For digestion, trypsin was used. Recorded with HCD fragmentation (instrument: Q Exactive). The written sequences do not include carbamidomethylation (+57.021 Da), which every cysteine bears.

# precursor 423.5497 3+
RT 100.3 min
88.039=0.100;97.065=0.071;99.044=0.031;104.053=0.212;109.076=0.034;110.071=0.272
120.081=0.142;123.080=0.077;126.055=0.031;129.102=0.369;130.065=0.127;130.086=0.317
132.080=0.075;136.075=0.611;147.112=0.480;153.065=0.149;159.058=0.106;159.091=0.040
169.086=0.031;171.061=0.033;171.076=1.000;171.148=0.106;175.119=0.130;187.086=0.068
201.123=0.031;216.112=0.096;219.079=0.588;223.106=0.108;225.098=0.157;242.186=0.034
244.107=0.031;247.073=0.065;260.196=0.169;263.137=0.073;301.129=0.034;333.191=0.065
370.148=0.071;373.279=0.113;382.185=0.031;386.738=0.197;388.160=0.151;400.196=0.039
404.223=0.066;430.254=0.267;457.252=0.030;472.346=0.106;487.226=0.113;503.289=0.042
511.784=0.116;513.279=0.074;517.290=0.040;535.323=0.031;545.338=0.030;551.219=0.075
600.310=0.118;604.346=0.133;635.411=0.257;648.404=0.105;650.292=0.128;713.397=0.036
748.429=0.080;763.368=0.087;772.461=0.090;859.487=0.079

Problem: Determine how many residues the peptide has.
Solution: A total of 10 residues.

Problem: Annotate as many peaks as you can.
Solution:
  147.112 y(1)
  260.196 y(2)
  373.279 y(3)
  472.346 y(4)
  635.411 y(5)
  772.461 y(6)
  386.738 y(6)²⁺
  430.254 y(7)²⁺
  511.784 y(8)²⁺
  247.073 b(2)
  129.102 y(1)-H2O
  130.086 y(1)-NH3
  242.186 y(2)-H2O
  88.039 a(1)
  219.079 a(2)
  225.098 internal-SH
  263.137 internal-YV
  301.129 internal-HY
  370.148 internal-YSH-H2O
  388.160 internal-YSH
  400.196 internal-HYV
  487.226 internal-SHYV
  513.279 internal-HYVL
  551.219 internal-YSHY
  104.053 imm. M
  110.071 imm. H
  136.075 imm. Y

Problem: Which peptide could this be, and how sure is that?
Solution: DMYSHYVLLK
Confidence: 0.99